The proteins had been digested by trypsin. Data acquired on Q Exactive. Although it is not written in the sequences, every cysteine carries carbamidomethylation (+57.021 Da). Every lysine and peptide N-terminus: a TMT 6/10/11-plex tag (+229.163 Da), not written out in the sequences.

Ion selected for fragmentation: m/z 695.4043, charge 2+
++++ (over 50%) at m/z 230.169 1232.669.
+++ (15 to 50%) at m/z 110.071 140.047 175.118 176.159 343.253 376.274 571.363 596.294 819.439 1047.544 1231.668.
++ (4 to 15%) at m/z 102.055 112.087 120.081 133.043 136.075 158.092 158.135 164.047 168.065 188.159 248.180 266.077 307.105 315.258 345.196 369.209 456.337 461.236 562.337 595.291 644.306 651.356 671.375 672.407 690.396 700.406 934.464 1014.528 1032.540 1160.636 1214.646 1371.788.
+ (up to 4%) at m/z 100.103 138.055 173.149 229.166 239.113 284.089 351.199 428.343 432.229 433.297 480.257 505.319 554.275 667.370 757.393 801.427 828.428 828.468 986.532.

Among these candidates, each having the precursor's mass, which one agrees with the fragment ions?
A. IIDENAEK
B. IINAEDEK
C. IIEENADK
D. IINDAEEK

The answer is A.

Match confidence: firm
Peak identities: y1 = 376.274, y2 = 505.319, y4 = 690.396, y5 = 819.439, y6 = 934.464, y7 = 1047.544, b1 = 343.253, b2 = 456.337, b3 = 571.363, b4 = 700.406, b7 = 1014.528, y5-H2O = 801.427, a1 = 315.258, a2 = 428.343, a4 = 672.407, a7 = 986.532, immonium E = 102.055, whole tag = 230.169